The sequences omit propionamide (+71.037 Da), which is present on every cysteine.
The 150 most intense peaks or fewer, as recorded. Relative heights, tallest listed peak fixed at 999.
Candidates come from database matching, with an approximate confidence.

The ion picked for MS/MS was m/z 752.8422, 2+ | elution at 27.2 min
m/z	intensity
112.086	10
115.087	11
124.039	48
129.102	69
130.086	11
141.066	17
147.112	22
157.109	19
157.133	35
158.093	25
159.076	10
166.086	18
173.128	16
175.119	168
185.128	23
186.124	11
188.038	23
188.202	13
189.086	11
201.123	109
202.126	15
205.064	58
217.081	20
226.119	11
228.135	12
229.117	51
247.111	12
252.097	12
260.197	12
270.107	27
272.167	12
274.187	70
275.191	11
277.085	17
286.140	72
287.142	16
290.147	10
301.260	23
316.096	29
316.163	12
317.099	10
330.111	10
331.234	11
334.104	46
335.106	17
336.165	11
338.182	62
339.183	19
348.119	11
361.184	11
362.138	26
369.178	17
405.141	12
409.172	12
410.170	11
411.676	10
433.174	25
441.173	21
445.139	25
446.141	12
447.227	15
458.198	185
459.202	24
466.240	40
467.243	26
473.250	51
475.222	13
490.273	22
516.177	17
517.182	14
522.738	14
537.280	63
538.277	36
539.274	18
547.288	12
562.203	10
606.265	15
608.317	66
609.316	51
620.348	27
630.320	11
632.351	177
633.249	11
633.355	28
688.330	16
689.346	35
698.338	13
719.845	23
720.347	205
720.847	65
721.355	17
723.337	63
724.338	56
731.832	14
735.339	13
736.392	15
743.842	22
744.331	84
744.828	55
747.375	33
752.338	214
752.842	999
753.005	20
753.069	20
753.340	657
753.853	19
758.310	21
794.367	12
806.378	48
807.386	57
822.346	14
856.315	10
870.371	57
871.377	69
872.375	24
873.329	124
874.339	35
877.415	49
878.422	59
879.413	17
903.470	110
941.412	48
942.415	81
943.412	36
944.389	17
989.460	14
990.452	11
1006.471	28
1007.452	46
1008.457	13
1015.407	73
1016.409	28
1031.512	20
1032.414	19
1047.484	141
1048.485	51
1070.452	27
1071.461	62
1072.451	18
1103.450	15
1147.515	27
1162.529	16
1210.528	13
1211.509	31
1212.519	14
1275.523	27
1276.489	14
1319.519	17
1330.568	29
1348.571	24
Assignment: RGEDGNEDAAPFAR
Est. probability: 0.99
Next best: none in contention
Mods: none | Molecular formula: C61H93N21O24 | Calculated mass: 1503.6702 Da | Precursor mass error: -0.3 ppm | Explained intensity: 46% | Cleavages seen: 7 of 13 | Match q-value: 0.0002 | Precursor neutral mass: 1503.670 Da | Order not shown by the fragments: G2-E3, G5-E7, P11-A13
Ions assigned: 175.119 y1, 490.273 y4, 632.351 y6, 747.375 y7, 1047.484 y10, 1162.529 y11, 1348.571 y13, 458.198 b4, 758.310 b7, 873.329 b8, 1015.407 b10, 1330.568 b13, 157.109 y1-18, 158.093 y1-17, 473.250 y4-17, 441.173 b4-17, 856.315 b8-17, 743.842 precursor-18^2, 744.331 precursor-17^2, 752.842 precursor^2, 316.163 int. APF, 112.086 imm. R-17, 459.202 b4 M+1, 633.355 y6 M+1, 744.828 precursor-17^2 M+1, 753.340 precursor^2 M+1, 874.339 b8 M+1, 1016.409 b10 M+1, 1048.485 y10 M+1

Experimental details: Conditions of this sample: method: Q Exactive HF. Protease for the digest: trypsin. Fragmented by HCD.